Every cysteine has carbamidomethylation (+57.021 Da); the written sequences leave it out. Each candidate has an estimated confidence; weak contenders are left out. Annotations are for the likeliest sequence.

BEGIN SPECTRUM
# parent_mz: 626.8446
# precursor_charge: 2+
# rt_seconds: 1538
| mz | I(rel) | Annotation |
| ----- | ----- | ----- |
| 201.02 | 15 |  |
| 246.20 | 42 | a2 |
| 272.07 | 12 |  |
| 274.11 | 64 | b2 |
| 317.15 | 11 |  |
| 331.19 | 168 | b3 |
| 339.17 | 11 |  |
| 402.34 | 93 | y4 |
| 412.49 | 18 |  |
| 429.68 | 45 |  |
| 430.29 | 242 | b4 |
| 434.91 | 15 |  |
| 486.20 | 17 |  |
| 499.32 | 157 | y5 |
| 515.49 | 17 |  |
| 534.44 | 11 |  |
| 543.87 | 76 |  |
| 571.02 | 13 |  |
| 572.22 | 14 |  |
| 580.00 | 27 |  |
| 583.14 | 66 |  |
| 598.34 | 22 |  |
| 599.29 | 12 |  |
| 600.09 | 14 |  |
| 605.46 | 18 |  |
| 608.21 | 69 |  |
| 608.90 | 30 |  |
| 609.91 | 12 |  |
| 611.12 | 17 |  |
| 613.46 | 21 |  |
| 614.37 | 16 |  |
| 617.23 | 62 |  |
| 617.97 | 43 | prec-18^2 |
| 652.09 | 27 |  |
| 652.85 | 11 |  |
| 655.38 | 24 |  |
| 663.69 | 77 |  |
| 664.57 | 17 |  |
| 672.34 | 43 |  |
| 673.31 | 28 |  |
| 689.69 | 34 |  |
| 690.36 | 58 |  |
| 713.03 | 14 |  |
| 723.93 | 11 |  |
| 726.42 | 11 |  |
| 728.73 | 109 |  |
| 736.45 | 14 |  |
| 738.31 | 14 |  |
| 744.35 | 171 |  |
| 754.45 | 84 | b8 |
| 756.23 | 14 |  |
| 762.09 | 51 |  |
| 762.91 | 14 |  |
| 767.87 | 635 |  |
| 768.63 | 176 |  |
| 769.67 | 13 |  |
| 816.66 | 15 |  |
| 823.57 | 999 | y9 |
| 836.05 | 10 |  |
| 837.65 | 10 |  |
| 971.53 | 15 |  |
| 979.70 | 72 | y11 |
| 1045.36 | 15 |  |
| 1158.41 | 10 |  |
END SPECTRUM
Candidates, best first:
1. CIGVPAGVPGGIR	confident, 99%
Elemental formula: C54H93N17O15S | Cleavages seen: 5 of 12 | Taxon: Acetobacterium wieringae | Neutral mass: 1251.675 Da

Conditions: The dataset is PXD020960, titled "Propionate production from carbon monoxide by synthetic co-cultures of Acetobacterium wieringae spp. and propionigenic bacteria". The study covers Acetobacterium wieringae and Anaerotignum neopropionicum DSM 3847. The sample: strain: Acetobacterium wieringae strain JM + Anaerotignum neopropionicum DSM 3847; material: cell pellet; treatment: carbon monoxide with 20 mM acetate; medium: basal medium with 1 mM formate, 0.1 g/L yeast extract, 20 mM acetate, CO/N2/CO2 (50:30:20) headspace; time: day 4; extract: SDS lysate, in-gel trypsin digest; fraction: gel slice 2. The enzyme used for digestion was trypsin. Instrument = LTQ Orbitrap; fragmentation = CID. Expect fragment mass errors of up to 0.5 m/z.